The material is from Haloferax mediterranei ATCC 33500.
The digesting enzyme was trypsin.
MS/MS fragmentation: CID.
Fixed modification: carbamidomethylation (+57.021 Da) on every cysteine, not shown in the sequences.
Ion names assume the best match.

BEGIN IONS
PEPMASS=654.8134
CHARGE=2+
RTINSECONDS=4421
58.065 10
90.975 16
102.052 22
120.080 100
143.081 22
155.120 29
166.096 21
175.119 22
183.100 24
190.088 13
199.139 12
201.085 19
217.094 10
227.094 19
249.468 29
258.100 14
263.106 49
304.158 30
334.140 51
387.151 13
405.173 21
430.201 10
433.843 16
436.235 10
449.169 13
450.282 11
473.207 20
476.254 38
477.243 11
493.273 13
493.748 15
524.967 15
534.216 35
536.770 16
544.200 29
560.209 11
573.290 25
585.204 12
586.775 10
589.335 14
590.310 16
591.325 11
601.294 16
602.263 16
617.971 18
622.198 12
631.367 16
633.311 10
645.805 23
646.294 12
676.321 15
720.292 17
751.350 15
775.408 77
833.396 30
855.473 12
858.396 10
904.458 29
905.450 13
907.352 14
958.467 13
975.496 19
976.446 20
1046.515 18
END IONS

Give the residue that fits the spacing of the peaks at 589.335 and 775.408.
Here the gap is 186.073, a match for tryptophan (W) with its residue mass of 186.079.

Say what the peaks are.
y1 +R = 175.12, y2 +E = 304.16, y4 +AT = 476.25, y5 +L = 589.34, y6 +W = 775.41, y7 +E = 904.46, y8 +A = 975.50, y9 +A = 1046.52, b2 +FD = 263.11, b3 +A = 334.14, b4 +A = 405.17, b5 +E = 534.22, b6 +W = 720.29, b7 +L = 833.40, y8-NH3 = 958.47, precursor-H2O++ = 645.81, precursor-NH3++ = 646.29, internal AA = 143.08, internal AE = 201.09, internal DAAE = 387.15, immonium F = 120.08

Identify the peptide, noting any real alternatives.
{"FDAAEWLATER": "99%"}

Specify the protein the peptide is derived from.
Type I phosphodiesterase/nucleotide pyrophosphatase (HFX_1586, I3R4Y2), residues 179 to 189.

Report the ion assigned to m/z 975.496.
m/z: 975.496 | Ion: y8 | Description: the last 8 residues (AEWLATER), charge 1+

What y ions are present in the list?
y1, y2, y4, y5, y6, y7, y8 and y9.